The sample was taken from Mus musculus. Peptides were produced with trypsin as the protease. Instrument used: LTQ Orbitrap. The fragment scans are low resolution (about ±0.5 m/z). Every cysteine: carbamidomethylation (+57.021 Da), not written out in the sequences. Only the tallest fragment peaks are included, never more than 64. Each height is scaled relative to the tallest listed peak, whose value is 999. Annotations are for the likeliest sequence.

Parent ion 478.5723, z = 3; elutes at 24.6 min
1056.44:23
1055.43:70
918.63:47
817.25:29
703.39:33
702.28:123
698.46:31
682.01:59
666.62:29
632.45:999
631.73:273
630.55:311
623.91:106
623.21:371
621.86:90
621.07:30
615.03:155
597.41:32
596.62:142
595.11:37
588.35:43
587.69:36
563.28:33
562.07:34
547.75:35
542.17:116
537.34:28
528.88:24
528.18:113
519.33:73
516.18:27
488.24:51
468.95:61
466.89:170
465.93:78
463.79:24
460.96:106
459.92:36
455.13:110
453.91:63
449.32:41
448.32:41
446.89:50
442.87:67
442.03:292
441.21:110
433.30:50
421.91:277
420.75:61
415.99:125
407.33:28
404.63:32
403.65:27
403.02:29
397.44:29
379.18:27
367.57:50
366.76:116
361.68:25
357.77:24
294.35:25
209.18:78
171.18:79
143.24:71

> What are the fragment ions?
m/z 441.21: y3 +FIR(+6)
m/z 542.17: y4 +T
m/z 702.28: y5 +C
m/z 817.25: y6 +D
m/z 1055.43: y8 +HT
m/z 528.18: y8²⁺
m/z 596.62: y9²⁺ +H
m/z 632.45: y10²⁺ +A
m/z 421.91: y10³⁺
m/z 682.01: y11²⁺ +V
m/z 455.13: y11³⁺
m/z 171.18: b2 +AV
m/z 379.18: b4 +AH
m/z 516.18: b5 +H
m/z 366.76: b7²⁺ +TD
m/z 623.21: y10-H2O²⁺
m/z 703.39: y5 13C
m/z 1056.44: y8 13C

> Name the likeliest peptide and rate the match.
1. AVAHHTDCTFIR(+6) (confidence 0.99)

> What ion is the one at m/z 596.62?
The ion y9²⁺ gives the peak at m/z 596.62; it corresponds to the last 9 residues (HHTDCTFIR), charge 2+.

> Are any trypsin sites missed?
The peptide contains none.